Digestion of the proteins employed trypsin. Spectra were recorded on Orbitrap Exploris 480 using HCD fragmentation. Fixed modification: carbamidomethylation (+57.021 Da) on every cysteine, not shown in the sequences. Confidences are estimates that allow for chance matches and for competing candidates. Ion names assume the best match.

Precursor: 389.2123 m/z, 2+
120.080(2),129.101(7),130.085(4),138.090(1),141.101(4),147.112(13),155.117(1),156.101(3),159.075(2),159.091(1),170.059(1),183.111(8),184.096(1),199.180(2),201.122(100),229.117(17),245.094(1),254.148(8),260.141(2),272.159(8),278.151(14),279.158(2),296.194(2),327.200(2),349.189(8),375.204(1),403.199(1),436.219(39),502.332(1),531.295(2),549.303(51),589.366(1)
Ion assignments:
129.101 y1-H2O
130.085 y1-NH3
147.112 y1
159.075 internal SA
201.122 a2
229.117 b2
254.148 internal ISA-H2O
260.141 y2-H2O
272.159 internal ISA
278.151 y2
349.189 y3
403.199 internal ISAM
436.219 y4
531.295 y5-H2O
549.303 y5
Call: DLISAMK
Certainty: 95%
Close rivals: none
Modified residues: none
Formula: C33H60N8O11S
Calculated monoisotopic mass: 776.4102 Da
Matched intensity: 89%
Backbone bonds with an ion: 5 of 6
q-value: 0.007
Source protein: Protein Jade-3 (JADE3, Q92613)
Position in protein: 47-53
Measured neutral mass: 776.410 Da